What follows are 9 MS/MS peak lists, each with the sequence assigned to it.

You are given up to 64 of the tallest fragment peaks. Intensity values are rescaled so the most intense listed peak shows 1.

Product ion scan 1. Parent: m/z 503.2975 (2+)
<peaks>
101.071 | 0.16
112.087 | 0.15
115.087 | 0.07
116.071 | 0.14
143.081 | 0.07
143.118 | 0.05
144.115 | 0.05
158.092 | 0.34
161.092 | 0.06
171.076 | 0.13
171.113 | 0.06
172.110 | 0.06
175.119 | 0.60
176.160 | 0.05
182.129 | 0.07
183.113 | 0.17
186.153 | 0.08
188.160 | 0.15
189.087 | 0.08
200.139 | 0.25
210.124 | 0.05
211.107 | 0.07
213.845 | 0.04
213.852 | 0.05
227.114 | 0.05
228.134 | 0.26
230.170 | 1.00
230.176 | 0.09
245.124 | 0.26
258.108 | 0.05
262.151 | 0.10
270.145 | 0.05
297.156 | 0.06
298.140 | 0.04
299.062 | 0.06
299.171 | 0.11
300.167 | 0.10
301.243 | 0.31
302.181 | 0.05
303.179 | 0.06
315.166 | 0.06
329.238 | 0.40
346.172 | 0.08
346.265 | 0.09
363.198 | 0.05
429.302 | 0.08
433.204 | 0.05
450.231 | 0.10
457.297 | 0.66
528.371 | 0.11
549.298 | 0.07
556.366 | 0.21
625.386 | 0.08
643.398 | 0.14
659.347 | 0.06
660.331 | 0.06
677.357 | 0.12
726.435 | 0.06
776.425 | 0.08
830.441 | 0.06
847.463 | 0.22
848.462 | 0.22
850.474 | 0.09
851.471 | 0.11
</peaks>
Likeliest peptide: [TMT6plex]-VQVSTSR, high, 99%
Fragment matches: 230.17: intact tag | 457.30: b2 | 175.12: y1 | 329.24: b1 | 158.09: y1-NH3 | 301.24: a1 | 228.13: internal QV | 245.12: y2-NH3 | 200.14: internal QV-CO | 556.37: b3 | 101.07: imm Q | 112.09: imm R-NH3 | 643.40: b4 | 171.08: internal ST-H2O | 677.36: y6 | 528.37: a3 | 262.15: y2 | 450.23: y4 | 346.17: y3-NH3 | 625.39: b4-H2O | 189.09: internal ST | 429.30: a2 | 549.30: y5 | 659.35: y6-H2O | 660.33: y6-NH3 | 297.16: internal QVS-H2O | 726.44: b5-H2O | 315.17: internal QVS | 161.09: internal ST-CO | 433.20: y4-NH3 | 363.20: y3

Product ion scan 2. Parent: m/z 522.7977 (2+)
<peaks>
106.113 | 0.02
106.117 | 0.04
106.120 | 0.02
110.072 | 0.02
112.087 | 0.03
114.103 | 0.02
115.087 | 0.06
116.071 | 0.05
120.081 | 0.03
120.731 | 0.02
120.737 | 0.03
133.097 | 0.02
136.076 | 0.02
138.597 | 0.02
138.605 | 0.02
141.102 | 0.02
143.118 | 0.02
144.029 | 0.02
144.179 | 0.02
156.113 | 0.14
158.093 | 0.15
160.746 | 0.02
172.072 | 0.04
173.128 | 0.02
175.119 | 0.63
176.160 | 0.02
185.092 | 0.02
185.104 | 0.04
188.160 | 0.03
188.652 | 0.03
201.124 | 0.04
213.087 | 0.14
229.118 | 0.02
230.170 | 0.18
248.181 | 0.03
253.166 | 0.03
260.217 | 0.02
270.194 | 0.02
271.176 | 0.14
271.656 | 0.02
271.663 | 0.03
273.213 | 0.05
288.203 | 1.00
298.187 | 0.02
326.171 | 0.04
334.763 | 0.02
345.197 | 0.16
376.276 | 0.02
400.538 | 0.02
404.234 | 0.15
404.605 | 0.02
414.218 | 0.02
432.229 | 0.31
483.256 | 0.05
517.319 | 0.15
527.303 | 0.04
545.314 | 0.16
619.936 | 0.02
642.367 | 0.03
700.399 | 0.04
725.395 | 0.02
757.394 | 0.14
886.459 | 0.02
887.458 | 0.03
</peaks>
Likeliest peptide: [TMT6plex]-DSLPDIR, high, 99%
Fragment matches: 288.20: y2 | 175.12: y1 | 432.23: b2 | 230.17: intact tag | 345.20: b1 | 545.31: b3 | 517.32: a3 | 404.23: a2 | 158.09: y1-NH3 | 213.09: internal PD | 757.39: b5 | 271.18: y2-NH3 | 483.26: y4-NH3 | 527.30: b3-H2O | 700.40: y6 | 326.17: internal LPD | 201.12: internal SL | 112.09: imm R-NH3 | 642.37: b4 | 185.09: internal PD-CO | 173.13: internal SL-CO | 414.22: b2-H2O | 229.12: internal DI | 270.19: y2-H2O

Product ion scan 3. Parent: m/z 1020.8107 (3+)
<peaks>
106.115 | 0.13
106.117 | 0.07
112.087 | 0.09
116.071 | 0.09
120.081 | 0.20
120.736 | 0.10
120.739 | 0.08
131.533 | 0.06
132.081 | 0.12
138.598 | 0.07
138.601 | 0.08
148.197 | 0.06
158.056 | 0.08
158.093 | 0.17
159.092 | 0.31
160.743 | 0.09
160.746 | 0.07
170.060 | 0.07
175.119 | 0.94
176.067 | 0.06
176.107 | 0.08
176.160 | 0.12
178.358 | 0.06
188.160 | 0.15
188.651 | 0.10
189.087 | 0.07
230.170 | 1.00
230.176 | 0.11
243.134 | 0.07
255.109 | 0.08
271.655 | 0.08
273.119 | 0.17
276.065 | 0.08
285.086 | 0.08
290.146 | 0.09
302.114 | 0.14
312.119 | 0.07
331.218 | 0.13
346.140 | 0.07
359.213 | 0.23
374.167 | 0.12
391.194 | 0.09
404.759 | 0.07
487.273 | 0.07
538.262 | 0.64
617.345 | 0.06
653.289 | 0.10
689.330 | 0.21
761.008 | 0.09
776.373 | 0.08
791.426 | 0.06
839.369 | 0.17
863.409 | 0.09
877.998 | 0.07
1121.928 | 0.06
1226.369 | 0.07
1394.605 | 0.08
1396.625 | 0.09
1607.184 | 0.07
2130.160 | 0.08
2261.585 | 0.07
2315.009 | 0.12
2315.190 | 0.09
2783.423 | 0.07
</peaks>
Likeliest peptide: [TMT6plex]-EQSDK[TMT6plex]ETC[Carbamidomethyl]DLLEAEDWDFTDR, high, 99%
Fragment matches: 230.17: intact tag | 175.12: y1 | 538.26: y4 | 159.09: imm W | 359.21: b1 | 689.33: b4 | 120.08: imm F | 158.09: y1-NH3 | 839.37: y6 | 273.12: y2-NH3 | 302.11: internal DW | 331.22: a1 | 374.17: y3-NH3 | 653.29: y5 | 112.09: imm R-NH3 | 290.15: y2 | 391.19: y3 | 276.07: internal C[Carbamidomethyl]D | 776.37: b9++ | 487.27: b2 | 243.13: internal LE

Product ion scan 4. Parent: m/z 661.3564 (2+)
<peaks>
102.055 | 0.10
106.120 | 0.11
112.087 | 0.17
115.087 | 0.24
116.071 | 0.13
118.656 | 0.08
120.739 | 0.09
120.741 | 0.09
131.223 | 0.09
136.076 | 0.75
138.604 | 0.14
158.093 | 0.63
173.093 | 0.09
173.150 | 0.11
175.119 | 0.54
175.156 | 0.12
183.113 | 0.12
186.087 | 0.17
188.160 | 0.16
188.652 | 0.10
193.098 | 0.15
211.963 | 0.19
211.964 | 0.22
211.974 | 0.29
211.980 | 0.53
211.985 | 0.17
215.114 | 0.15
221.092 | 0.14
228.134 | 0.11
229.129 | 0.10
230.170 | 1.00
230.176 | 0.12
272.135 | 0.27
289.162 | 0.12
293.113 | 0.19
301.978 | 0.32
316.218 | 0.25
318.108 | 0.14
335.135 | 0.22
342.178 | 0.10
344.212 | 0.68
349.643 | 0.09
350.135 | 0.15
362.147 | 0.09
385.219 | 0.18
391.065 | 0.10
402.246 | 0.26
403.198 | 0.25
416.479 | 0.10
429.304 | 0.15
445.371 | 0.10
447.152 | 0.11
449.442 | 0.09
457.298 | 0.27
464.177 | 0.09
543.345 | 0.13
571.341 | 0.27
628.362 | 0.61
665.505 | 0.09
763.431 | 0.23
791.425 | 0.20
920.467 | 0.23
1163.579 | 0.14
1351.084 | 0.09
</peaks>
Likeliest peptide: [TMT6plex]-NLNGYEIGGR, high, 99%
Fragment matches: 230.17: intact tag | 136.08: imm Y | 344.21: b1 | 158.09: y1-NH3 | 628.36: b4 | 175.12: y1 | 272.14: y3-NH3 | 571.34: b3 | 457.30: b2 | 402.25: y4 | 316.22: a1 | 920.47: b6 | 763.43: a5 | 335.14: internal NGY | 791.43: b5 | 293.11: internal YE | 385.22: y4-NH3 | 112.09: imm R-NH3 | 350.14: internal GYE | 215.11: y2-NH3 | 193.10: internal GY-CO | 429.30: a2 | 221.09: internal GY | 543.35: a3 | 289.16: y3 | 228.13: internal LN | 102.06: imm E | 464.18: internal NGYE

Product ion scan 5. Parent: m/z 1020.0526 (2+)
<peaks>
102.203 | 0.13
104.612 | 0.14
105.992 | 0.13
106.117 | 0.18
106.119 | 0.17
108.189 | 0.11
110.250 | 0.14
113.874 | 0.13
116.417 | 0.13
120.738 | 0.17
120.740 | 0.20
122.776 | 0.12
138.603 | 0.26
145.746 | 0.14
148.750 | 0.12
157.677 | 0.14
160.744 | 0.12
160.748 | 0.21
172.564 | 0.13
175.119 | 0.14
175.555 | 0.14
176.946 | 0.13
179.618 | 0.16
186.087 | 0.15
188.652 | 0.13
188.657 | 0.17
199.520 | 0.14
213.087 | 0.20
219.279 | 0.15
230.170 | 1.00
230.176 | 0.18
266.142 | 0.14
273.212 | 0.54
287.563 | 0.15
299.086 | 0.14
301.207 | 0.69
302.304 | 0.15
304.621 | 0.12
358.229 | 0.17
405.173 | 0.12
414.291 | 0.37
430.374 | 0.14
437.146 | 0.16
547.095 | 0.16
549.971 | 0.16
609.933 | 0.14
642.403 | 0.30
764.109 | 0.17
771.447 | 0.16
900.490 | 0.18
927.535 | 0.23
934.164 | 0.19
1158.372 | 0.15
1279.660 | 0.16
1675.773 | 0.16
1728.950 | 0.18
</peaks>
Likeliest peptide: [TMT6plex]-AILDEEPDVGAGVANALR, fairly high, 90%
Fragment matches: 230.17: intact tag | 301.21: b1 | 273.21: a1 | 414.29: b2 | 642.40: b4 | 927.54: y10 | 900.49: b6 | 771.45: b5 | 186.09: internal GAG | 175.12: y1

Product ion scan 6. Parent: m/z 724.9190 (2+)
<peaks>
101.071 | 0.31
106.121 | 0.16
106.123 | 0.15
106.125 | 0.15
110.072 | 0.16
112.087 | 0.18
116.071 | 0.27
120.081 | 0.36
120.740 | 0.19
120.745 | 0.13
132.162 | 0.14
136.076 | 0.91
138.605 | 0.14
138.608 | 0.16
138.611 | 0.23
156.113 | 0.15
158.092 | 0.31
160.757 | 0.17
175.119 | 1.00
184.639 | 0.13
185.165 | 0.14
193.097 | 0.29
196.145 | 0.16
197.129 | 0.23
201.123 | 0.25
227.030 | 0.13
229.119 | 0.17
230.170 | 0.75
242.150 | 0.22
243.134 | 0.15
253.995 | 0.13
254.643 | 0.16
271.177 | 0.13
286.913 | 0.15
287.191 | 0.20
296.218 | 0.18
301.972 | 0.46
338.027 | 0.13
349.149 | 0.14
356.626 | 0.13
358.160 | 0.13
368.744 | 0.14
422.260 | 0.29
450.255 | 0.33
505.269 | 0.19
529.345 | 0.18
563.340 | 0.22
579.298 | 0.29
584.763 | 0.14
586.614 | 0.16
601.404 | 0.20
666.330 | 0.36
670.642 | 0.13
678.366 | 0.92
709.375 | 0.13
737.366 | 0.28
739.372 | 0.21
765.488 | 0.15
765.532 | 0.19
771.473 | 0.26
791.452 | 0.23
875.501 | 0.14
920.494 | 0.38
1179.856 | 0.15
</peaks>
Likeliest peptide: [TMT6plex]-GYIDLEIQLR, high, 99%
Fragment matches: 175.12: y1 | 678.37: b4 | 136.08: imm Y | 230.17: intact tag | 920.49: b6 | 450.26: b2 | 101.07: imm Q | 158.09: y1-NH3 | 422.26: a2 | 771.47: y6 | 791.45: b5 | 563.34: b3 | 287.19: b1 | 505.27: internal YIDL | 112.09: imm R-NH3 | 529.35: y4 | 271.18: y2-NH3 | 358.16: internal DLE

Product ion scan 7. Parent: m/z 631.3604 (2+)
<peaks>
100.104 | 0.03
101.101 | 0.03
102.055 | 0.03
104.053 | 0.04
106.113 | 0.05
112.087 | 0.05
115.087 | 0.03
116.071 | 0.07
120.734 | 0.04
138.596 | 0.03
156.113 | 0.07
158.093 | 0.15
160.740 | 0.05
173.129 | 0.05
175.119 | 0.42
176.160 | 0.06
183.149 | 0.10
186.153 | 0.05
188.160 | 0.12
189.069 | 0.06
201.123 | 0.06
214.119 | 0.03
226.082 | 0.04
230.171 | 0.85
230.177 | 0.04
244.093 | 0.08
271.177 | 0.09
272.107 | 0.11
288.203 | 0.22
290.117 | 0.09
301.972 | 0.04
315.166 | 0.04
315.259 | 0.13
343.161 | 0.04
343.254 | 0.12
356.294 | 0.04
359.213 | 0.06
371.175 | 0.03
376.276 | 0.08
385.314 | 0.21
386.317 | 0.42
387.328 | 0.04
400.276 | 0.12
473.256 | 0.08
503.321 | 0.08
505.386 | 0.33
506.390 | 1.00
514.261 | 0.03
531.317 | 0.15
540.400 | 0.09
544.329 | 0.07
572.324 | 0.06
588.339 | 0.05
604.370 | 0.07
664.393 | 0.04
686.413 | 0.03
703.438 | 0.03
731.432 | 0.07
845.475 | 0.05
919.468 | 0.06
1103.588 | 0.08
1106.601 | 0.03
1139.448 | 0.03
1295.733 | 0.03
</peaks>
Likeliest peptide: [TMT6plex]-IGMTVNELR, high, 99%
Fragment matches: 230.17: intact tag | 175.12: y1 | 288.20: y2 | 531.32: b3 | 158.09: y1-NH3 | 315.26: a1 | 343.25: b1 | 400.28: b2 | 272.11: internal GMT-H2O | 271.18: y2-NH3 | 290.12: internal GMT | 503.32: a3 | 731.43: b5 | 919.47: y8 | 112.09: imm R-NH3 | 845.48: b6 | 315.17: internal TVN | 104.05: imm M | 343.16: internal VNE | 102.06: imm E | 703.44: a5 | 514.26: y4-NH3

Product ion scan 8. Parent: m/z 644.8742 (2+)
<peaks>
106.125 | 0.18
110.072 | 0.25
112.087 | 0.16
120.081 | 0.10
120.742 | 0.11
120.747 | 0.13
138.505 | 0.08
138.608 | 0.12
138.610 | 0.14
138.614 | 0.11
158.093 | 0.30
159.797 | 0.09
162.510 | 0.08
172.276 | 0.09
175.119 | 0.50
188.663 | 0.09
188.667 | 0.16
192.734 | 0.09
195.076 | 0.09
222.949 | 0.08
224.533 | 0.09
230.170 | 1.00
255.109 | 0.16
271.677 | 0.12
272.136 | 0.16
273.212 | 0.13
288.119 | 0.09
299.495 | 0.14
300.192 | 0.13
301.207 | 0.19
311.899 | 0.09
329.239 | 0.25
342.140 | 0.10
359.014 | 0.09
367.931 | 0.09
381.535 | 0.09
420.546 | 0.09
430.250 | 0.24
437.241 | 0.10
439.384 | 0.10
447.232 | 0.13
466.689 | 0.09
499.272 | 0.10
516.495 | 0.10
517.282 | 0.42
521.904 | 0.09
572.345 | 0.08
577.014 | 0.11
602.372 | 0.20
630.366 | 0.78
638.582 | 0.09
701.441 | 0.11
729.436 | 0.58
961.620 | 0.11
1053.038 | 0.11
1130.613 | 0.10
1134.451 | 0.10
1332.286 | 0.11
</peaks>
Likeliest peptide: [TMT6plex]-AESLVIASNR, high, 99%
Fragment matches: 230.17: intact tag | 630.37: b4 | 729.44: b5 | 175.12: y1 | 517.28: b3 | 158.09: y1-NH3 | 430.25: b2 | 602.37: a4 | 301.21: b1 | 112.09: imm R-NH3 | 272.14: y2-NH3 | 273.21: a1 | 300.19: internal SLV | 447.23: y4 | 701.44: a5 | 499.27: b3-H2O

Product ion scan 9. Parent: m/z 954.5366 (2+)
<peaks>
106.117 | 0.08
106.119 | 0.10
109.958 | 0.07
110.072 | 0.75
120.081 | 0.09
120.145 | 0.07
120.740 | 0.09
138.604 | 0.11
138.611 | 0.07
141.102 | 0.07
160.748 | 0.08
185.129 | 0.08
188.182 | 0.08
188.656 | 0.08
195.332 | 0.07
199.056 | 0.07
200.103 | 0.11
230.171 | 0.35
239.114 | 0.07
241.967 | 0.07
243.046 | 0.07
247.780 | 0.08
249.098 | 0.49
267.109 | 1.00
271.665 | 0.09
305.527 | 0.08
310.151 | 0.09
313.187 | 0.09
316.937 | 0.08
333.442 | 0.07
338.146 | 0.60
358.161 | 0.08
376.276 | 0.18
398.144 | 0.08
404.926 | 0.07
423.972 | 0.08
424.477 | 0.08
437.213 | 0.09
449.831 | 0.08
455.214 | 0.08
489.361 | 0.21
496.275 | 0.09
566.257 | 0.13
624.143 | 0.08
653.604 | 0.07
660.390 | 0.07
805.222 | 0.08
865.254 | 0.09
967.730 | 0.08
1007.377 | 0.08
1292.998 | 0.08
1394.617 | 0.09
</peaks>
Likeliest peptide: [Acetyl]-SHAIDELQAIIADLK[TMT6plex], fairly high, 90%
Fragment matches: 267.11: b2 | 110.07: imm H | 338.15: b3 | 249.10: b2-H2O | 230.17: intact tag | 489.36: y2 | 376.28: y1 | 566.26: b5 | 200.10: internal QA | 313.19: internal LQA | 310.15: a3 | 437.21: internal HAID | 358.16: internal IDE | 185.13: internal AI | 239.11: a2

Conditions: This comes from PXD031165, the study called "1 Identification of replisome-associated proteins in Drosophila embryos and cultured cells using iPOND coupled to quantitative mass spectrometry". Organism(s): Drosophila melanogaster. Sample details: material: whole embryos; time: 3-5 h after egg laying (post-MZT); extract: iPOND streptavidin pull-down of EdU-labelled nascent chromatin; multiplexed conditions: EdU pulse and thymidine chase replicates. Enzymatic digestion was performed using trypsin. Fragmentation mode: HCD.